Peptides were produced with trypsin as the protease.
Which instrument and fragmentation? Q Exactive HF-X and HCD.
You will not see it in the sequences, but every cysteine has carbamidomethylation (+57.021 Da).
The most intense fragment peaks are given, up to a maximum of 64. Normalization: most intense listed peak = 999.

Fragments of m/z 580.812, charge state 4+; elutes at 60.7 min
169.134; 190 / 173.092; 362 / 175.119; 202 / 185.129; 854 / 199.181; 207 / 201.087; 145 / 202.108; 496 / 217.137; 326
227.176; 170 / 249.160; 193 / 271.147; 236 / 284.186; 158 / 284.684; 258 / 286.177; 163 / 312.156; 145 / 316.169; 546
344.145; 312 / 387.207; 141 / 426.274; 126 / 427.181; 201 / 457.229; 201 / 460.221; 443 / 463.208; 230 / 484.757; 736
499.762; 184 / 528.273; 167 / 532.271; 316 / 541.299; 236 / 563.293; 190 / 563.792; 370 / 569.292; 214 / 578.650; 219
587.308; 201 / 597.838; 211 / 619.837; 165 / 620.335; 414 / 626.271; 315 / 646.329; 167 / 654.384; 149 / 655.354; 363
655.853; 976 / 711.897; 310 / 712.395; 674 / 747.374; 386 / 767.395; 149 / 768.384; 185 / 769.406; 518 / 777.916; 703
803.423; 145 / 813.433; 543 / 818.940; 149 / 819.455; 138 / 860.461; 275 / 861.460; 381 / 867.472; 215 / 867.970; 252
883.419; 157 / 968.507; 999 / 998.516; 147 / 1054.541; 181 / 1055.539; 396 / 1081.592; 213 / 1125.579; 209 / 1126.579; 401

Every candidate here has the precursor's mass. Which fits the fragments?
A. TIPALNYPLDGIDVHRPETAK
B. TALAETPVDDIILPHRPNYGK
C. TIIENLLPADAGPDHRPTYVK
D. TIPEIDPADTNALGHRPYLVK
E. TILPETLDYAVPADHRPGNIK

Answer: B

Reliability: 99%
Fragment assignments:
mz,ion
173.092,b2
286.177,b3
312.156,internal PVD
344.145,internal DDI
427.181,internal PVDD
457.229,internal DDII
484.757,y8++
541.299,y9++
569.292,b6-H2O
578.650,y15+++
587.308,b6
597.838,y10++
654.384,y11++
711.897,y12++
769.406,y13++
818.940,y14++
867.472,y15++
867.970,y15++ isotope
968.507,y8
1081.592,y9
Likely co-fragmented peptide: IAMLAIAGHLTQQNTR (3+, m/z 579.99): y1 175.119, b2 185.129, b3 316.169, y5 646.329, y6 747.374, y7 860.461, y9 1054.541, y10 1125.579